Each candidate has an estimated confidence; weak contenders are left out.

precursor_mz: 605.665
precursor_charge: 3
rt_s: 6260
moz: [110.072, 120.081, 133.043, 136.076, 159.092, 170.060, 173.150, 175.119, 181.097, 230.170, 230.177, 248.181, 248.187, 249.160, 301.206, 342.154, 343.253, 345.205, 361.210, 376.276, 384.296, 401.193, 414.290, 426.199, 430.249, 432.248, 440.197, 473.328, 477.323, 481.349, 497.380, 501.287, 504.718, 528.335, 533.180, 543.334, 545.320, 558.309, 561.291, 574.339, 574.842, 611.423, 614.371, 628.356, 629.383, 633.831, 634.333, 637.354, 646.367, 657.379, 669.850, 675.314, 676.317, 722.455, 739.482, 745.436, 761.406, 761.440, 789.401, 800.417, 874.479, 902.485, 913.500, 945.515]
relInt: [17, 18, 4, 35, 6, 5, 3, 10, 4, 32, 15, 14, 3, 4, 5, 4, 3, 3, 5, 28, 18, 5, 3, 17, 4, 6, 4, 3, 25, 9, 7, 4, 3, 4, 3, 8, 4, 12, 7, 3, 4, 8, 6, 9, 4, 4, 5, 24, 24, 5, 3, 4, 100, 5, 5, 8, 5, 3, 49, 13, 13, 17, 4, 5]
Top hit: (+229.16)-MAEDLILYC(+57.02)TK(+229.16)
Certainty: 0.99
Could also be: none found
Monoisotopic mass: 1813.9724 Da | Intensity explained: 51% | Taxon: Homo sapiens | Neutral mass: 1813.973 Da | Order not shown by the fragments: none
Identified fragments: imm C(cam) (133.04) | imm Y (136.08) | whole tag (230.17) | b1 (361.21) | y1 (376.28) | b2 (432.25) | y2 (477.32) | b3 (561.29) | y3 (637.35) | b4 (676.32) | a5 (761.41) | b5 (789.40) | y4 (800.42) | b6 (902.49) | y5 (913.50)

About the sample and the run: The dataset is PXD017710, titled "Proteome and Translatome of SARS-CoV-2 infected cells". Taxon: Homo sapiens. Experimental condition: run type: fraction series; material: cells; fraction: 5. Digestion protease: trypsin. These are HCD spectra acquired on Q Exactive HF.